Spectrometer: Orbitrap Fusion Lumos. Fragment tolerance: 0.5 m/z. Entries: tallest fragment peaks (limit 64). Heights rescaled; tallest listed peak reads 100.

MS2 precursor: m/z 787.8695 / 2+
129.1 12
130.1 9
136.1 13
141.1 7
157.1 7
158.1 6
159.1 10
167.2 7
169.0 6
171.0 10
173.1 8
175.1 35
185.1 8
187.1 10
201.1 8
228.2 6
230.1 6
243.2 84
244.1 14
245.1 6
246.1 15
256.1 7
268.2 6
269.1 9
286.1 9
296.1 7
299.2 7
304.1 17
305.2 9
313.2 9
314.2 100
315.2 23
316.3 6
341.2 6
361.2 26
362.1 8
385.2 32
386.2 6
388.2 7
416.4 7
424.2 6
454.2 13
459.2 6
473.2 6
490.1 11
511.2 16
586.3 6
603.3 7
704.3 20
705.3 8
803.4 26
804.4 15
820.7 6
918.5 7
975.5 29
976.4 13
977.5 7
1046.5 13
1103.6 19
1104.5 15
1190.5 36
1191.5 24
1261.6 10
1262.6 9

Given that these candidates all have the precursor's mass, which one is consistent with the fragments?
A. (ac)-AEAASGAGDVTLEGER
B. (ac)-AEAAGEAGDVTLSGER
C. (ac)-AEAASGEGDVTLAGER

It is A, (ac)-AEAASGAGDVTLEGER.

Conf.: confident, 99%
Fragment assignments:
y1-H2O	157.1
y1	175.1
b2	243.2
a3 or y2-H2O	286.1
b3-H2O	296.1
y2	304.1
b3	314.2
y3	361.2
y3 13C	362.1
b4	385.2
b4 13C	386.2
b5-H2O	454.2
y4-NH3	473.2
y4	490.1
b6-H2O	511.2
y5-NH3	586.3
y5	603.3
y6	704.3
y6 13C	705.3
y7	803.4
y7 13C	804.4
y8	918.5
y9	975.5
y9 13C	976.4
y10	1046.5
y11	1103.6
y11 13C	1104.5
y12	1190.5
y12 13C	1191.5
y13	1261.6
y13 13C	1262.6